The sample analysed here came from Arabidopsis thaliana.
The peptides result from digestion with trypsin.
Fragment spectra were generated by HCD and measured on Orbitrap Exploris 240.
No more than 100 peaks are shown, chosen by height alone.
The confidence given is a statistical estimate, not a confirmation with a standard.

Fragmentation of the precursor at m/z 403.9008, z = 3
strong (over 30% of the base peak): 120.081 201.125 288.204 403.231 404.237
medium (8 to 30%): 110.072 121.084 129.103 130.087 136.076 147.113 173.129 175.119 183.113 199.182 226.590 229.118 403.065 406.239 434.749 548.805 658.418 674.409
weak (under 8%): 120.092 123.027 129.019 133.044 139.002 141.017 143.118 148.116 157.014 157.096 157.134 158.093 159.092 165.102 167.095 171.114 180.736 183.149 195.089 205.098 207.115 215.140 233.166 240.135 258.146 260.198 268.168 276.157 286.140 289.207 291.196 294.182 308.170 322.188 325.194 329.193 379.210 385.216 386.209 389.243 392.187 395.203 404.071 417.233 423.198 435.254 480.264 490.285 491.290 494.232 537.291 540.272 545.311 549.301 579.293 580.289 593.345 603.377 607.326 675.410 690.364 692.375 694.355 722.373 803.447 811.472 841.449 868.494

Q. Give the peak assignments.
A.
y1+ 147.113
y2+ 276.157
y3+ 389.243
y4+ 490.285
y5+ 603.377
y6+ 674.409
y7+ 811.472
y7++ 406.239
y8+ 868.494
y8++ 434.749
y9++ 491.290
y10++ 548.805
b2+ 229.118
b6+ 607.326
y1-H2O+ 129.103
y1-NH3+ 130.087
y2-H2O+ 258.146
y6-NH3++ 329.193
b8-H2O+ 803.447
a2+ 201.125
int DLG 286.140
int LGH 308.170
int HAL 322.188
int LGHA 379.210
int DLGH 423.198
imm(H) 110.072
y1+ isotope 148.116
y8++ isotope 435.254
y10++ isotope 549.301
y6+ isotope 675.410

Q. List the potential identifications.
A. LDLGHALTLEK
Chance of being right: 99%
Alternative assignments: -